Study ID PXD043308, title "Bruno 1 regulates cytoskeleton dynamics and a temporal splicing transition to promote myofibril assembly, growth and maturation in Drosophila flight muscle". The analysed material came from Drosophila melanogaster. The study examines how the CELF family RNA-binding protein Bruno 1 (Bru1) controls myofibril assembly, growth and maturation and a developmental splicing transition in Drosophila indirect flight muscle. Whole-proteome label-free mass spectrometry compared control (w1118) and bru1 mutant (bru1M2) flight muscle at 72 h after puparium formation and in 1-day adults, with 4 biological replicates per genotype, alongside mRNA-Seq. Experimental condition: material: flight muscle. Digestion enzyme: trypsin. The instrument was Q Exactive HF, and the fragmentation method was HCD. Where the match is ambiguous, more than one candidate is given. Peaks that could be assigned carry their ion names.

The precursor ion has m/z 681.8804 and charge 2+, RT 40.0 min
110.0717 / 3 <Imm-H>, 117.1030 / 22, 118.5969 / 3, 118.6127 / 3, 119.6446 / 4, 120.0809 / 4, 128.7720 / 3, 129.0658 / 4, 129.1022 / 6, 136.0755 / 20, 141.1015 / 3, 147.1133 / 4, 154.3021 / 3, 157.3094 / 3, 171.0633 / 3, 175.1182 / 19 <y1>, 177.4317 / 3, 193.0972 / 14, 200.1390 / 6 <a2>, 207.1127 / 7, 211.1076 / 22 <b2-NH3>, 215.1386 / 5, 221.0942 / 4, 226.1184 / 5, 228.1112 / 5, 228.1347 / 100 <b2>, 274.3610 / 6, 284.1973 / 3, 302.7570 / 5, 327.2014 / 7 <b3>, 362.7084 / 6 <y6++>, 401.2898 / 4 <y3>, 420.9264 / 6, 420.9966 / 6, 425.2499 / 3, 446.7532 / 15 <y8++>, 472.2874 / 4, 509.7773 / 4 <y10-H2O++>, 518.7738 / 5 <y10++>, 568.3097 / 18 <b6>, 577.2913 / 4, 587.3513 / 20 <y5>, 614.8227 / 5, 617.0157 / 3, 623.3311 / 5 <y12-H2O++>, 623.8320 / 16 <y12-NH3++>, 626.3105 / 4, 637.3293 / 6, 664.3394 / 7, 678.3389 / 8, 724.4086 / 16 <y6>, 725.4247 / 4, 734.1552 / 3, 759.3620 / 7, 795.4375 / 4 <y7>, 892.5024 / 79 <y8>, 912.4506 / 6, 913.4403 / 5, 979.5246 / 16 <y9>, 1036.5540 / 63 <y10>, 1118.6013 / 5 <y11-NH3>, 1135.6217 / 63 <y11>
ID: VQVGSPAHGELLR
Confidence in the match: 0.99
PTMs: none
Monoisotopic mass: 1361.7415 Da
Precursor mass error: +3.4 ppm
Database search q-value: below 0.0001
Precursor neutral mass: 1361.746 Da